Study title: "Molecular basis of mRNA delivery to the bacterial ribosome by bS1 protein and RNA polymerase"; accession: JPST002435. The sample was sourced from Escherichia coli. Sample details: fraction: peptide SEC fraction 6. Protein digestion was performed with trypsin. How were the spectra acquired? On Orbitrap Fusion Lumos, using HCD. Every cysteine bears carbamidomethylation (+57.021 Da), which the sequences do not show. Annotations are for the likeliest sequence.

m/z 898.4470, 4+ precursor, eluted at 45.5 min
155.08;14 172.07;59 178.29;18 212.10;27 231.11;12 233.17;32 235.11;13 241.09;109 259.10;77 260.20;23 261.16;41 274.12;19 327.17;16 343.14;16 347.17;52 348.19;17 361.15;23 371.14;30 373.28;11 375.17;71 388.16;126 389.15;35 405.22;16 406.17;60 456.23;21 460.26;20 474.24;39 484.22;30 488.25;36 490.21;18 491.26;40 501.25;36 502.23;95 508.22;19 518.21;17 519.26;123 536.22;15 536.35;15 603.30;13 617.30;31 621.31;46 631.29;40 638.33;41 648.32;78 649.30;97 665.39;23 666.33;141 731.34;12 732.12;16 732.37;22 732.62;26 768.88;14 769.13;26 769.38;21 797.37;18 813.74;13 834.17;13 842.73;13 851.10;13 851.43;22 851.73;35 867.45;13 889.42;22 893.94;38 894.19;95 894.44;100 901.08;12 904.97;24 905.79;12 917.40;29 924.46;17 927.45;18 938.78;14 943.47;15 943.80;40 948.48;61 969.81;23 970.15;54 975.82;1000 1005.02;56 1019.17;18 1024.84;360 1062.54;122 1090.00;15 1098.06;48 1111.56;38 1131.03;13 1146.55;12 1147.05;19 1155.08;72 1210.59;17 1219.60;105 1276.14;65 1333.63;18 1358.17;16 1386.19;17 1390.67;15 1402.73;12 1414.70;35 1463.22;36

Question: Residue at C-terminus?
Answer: Lysine (K)

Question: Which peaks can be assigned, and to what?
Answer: 155.08 -> internal PG, 172.07 -> b2, 212.10 -> internal PGG, 231.11 -> a3, 233.17 -> internal FL-28, 235.11 -> internal SF, 241.09 -> b3-18, 259.10 -> b3, 260.20 -> y2, 261.16 -> internal FL, 348.19 -> internal SFL, 373.28 -> y3, 375.17 -> internal PGGY, 388.16 -> b4-18, 389.15 -> b4-17, 405.22 -> internal GSFL, 406.17 -> b4, 488.25 -> internal PGGYI, 491.26 -> a5, 501.25 -> b5-18, 502.23 -> b5-17, 519.26 -> b5, 536.35 -> y4, 617.30 -> internal PGGYIE, 638.33 -> a6, 648.32 -> b6-18, 649.30 -> b6-17, 665.39 -> y5, 666.33 -> b6, 732.37 -> y19^3, 851.10 -> y22^3, 851.43 -> y22^3+i, 867.45 -> y7, 893.94 -> parent-18^4, 894.19 -> parent-17^4, 894.44 -> parent-17^4+i, 904.97 -> y15^2, 924.46 -> y24^3, 943.47 -> y25^3, 943.80 -> y25^3+i, 948.48 -> y16^2, 975.82 -> y26^3, 1005.02 -> y17^2, 1024.84 -> y27^3, 1062.54 -> y18^2, 1098.06 -> y19^2, 1111.56 -> y29^3, 1155.08 -> y20^2, 1210.59 -> y21-18^2, 1219.60 -> y21^2, 1276.14 -> y22^2, 1386.19 -> y24^2, 1402.73 -> y12, 1414.70 -> y25^2, 1463.22 -> y26^2

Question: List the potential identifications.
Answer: NGSFLFPGGYIENADLSSYRPITSHSDEYLIK
ID confidence: 99%

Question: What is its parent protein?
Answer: Hydrogenase-2 large chain (hybC, P0ACE1), residues 294 to 325.

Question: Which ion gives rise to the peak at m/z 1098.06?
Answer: At m/z 1098.06: y19^2, corresponding to the last 19 residues (ADLSSYRPITSHSDEYLIK), charge 2+.

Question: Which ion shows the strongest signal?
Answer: The peak at m/z 975.82 is assigned to y26^3, which represents the last 26 residues (PGGYIENADLSSYRPITSHSDEYLIK), charge 3+.